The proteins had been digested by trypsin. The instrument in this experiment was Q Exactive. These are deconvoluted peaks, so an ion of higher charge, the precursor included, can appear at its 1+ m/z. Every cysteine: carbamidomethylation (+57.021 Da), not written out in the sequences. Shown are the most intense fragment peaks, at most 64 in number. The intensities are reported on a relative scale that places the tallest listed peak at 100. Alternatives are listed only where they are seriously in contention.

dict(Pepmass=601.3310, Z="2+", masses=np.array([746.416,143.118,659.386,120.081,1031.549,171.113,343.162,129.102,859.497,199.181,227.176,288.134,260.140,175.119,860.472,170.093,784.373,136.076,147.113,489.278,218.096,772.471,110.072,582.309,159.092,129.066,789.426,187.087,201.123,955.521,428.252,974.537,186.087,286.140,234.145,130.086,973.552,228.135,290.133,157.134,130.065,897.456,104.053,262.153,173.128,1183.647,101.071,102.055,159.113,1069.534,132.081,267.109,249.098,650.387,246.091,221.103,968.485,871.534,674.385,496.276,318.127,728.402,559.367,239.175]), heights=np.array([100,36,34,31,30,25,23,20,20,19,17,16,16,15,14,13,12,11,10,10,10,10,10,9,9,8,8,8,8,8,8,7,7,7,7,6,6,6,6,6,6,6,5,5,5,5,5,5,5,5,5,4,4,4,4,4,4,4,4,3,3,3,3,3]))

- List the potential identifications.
  GLGDISGLSNLR
ID confidence: very strong

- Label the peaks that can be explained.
  175.12 [y1] | 489.28 [y4] | 659.39 [y6] | 746.42 [y7] | 859.50 [y8] | 1031.55 [y10] | 171.11 [b2] | 228.14 [b3] | 343.16 [b4] | 728.40 [y7-H2O] | 143.12 [a2] | 173.13 [internal IS-CO] | 201.12 [internal IS] | 286.14 [internal LGD] | 428.25 [internal LSNL]